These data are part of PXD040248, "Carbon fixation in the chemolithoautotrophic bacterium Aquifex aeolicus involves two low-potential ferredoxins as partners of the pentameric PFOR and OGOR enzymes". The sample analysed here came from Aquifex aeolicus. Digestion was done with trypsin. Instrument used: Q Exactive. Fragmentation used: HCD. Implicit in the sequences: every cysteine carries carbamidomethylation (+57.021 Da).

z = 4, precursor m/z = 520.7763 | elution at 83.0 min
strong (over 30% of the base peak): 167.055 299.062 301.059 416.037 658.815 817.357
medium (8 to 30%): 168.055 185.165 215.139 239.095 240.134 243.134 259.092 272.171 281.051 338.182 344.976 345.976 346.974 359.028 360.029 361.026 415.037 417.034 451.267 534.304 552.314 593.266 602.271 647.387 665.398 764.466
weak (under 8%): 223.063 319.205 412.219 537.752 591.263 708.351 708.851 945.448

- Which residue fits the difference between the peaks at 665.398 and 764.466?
  It works out to 99.068, which fits valine (V) (residue mass 99.068).

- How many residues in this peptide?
  It has 18 residues.

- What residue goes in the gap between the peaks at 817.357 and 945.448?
  The distance between the peaks is 128.091, which fits the residue mass of lysine (K), 128.095.

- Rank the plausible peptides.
  LSHITIVLEEKPEGKEEE
Match confidence: very strong, 99%

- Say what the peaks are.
  int(IT) (215.14), int(LE) (243.13), y(2)-H2O (259.09), b(3) (338.18), int(KPEG) (412.22), b(4) (451.27), b(5)-H2O (534.30), y(9)^2+ (537.75), b(5) (552.31), y(5) (591.26), y(10)-H2O^2+ (593.27), y(10)^2+ (602.27), b(6)-H2O (647.39), y(11)^2+ (658.82), b(6) (665.40), y(12)^2+ (708.35), y(12)^2+ isotope (708.85), b(7) (764.47), y(7) (817.36), y(8) (945.45)